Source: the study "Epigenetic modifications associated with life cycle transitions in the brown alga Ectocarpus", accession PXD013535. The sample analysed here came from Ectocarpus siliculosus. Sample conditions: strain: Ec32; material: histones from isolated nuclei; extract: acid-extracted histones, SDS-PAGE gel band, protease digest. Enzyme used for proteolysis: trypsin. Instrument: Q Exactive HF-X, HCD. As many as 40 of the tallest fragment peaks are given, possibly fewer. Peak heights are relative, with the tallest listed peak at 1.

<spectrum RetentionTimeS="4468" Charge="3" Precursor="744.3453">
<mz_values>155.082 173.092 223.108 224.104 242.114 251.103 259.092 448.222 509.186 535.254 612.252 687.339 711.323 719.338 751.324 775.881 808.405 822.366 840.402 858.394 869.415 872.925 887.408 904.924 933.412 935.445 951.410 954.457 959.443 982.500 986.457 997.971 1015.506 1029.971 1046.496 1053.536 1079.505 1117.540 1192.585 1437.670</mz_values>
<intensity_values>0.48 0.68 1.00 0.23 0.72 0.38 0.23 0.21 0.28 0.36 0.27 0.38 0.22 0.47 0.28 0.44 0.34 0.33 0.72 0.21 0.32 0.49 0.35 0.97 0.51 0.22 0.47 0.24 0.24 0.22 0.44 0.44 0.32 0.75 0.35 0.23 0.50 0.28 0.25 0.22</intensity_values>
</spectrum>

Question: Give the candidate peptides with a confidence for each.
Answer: ATSYEEICAAIKEASESGPM[Oxidation]K
Confidence in the match: good, 95%
Not ruled out: none

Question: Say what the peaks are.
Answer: {"448.222": "y4", "535.254": "y5 +S", "751.324": "y7 +SE", "822.366": "y8 +A", "951.410": "y9 +E", "1079.505": "y10 +K", "1192.585": "y11 +I", "1437.670": "y14 +CAA", "719.338": "y14(2+)", "775.881": "y15(2+) +I", "840.402": "y16(2+) +E", "904.924": "y17(2+) +E", "986.457": "y18(2+) +Y", "1029.971": "y19(2+) +S", "173.092": "b2 +AT", "887.408": "y9-CH4SO", "1015.506": "y10-CH4SO", "687.339": "y14-CH4SO(2+)", "808.405": "y16-CH4SO(2+)", "872.925": "y17-CH4SO(2+)", "954.457": "y18-CH4SO(2+)", "997.971": "y19-CH4SO(2+)", "155.082": "b2-H2O", "242.114": "b3-H2O", "223.108": "internal SY-CO", "251.103": "internal SY", "259.092": "internal EE", "509.186": "internal SYEE"}

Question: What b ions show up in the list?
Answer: b2.

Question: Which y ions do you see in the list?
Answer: y4, y5, y7, y8, y9, y10, y11, y14, y15, y16, y17, y18 and y19.

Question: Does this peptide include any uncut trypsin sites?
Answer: It contains 1, located after K12.